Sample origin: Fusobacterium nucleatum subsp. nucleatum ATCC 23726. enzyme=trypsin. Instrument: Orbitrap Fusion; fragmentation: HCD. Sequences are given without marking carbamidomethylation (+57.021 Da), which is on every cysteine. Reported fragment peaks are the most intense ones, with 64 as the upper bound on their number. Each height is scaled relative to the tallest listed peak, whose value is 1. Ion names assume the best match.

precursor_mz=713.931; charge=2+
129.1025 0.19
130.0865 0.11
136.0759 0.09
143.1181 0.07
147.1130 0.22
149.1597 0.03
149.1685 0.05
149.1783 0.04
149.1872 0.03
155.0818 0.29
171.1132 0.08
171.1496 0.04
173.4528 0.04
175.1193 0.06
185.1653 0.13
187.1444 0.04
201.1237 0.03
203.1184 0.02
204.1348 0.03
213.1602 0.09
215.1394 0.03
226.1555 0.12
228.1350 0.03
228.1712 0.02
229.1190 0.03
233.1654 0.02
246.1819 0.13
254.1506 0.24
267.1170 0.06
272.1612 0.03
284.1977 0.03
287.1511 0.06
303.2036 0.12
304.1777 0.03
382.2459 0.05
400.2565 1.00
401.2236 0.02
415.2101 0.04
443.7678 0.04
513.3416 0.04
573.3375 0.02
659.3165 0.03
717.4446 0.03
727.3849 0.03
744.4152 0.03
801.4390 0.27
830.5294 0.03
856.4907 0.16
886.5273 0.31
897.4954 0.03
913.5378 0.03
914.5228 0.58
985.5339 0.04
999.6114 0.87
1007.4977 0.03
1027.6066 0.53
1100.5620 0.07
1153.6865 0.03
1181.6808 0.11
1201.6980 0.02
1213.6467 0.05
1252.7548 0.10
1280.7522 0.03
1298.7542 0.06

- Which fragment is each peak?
  129.10 = y1-H2O | 130.09 = y1-NH3 | 143.12 = int(GL-CO) | 147.11 = y1 | 155.08 = int(PG) | 171.11 = int(GL) | 228.17 = y2-H2O | 246.18 = y2 | 254.15 = int(PGV) | 284.20 = int(GLI) | 287.15 = b2-NH3 | 303.20 = y3 | 304.18 = b2 | 382.25 = y4-H2O | 400.26 = y4 | 401.22 = b8²⁺ | 415.21 = b3-NH3 | 513.34 = y5 | 727.38 = b7-NH3 | 744.42 = b7 | 801.44 = b8 | 886.53 = a9 | 897.50 = b9-NH3 | 914.52 = b9 | 999.61 = a10 | 1027.61 = b10 | 1153.69 = a12 | 1181.68 = b12 | 1252.75 = a13 | 1280.75 = b13

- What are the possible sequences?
  FRQLAGAGLIPGVK
Confidence: confident, 99%
Lower-ranked matches: nothing close

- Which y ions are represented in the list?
  y1, y2, y3, y4 and y5.

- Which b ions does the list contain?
  b2, b7, b8, b9, b10, b12 and b13.